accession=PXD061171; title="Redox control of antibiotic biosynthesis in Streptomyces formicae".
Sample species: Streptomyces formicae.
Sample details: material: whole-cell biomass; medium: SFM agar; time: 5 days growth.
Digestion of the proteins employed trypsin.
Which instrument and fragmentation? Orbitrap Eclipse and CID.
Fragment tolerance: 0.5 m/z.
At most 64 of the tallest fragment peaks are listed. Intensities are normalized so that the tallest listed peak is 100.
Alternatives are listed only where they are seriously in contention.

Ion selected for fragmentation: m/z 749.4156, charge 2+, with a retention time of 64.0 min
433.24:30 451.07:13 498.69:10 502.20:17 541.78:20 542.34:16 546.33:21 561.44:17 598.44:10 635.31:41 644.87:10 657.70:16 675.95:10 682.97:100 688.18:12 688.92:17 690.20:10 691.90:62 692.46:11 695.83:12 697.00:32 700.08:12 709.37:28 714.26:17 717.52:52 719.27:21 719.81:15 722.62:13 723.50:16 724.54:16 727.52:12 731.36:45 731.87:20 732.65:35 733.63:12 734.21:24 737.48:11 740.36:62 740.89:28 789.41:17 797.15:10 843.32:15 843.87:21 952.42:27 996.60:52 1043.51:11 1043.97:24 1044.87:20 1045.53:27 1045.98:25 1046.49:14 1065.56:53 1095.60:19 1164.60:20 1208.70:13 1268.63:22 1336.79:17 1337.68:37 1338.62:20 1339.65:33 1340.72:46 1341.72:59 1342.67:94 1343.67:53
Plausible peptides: {"[TMTpro]-QIYTGEVLRD": 0.99}
Calculated monoisotopic mass: 1496.8159 Da | Share of listed intensity explained: 28% | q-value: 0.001 | Observed mass: 1496.817 Da | Termini: one end was not made by the enzyme
Matched peaks:
mz,ion
433.24,b1
502.20,y4
546.33,b2
682.97,b9++
692.46,b3-NH3
709.37,b3
740.36,precursor-H2O++
789.41,y7
952.42,y8
996.60,b6
1065.56,y9
1095.60,b7
1208.70,b8
1336.79,a9